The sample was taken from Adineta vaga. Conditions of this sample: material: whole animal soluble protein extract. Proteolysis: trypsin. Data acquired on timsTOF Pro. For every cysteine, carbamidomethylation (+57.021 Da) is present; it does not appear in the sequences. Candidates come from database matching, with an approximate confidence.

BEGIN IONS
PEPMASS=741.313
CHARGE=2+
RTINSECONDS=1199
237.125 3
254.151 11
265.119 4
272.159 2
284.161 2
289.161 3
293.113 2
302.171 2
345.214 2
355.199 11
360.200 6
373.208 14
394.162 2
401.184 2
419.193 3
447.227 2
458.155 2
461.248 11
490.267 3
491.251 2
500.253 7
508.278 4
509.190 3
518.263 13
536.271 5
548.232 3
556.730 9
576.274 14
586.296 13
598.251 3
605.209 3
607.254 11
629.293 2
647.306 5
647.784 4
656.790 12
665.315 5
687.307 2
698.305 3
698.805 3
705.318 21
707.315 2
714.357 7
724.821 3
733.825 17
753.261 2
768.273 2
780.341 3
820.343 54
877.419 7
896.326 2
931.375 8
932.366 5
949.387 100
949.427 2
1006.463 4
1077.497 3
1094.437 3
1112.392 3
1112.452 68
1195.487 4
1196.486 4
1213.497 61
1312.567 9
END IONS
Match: DDSSAEYQPEANR
Certainty: 0.90
Not ruled out: -
Matched intensity: 9%
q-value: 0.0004
Neutral mass: 1480.611 Da
Assigned peaks: 289.161 y2, 360.200 y3, 458.155 b5-18, 586.296 y5, 605.209 b6, 714.357 y6, 768.273 b7, 877.419 y7, 896.326 b8, 1006.463 y8, 1077.497 y9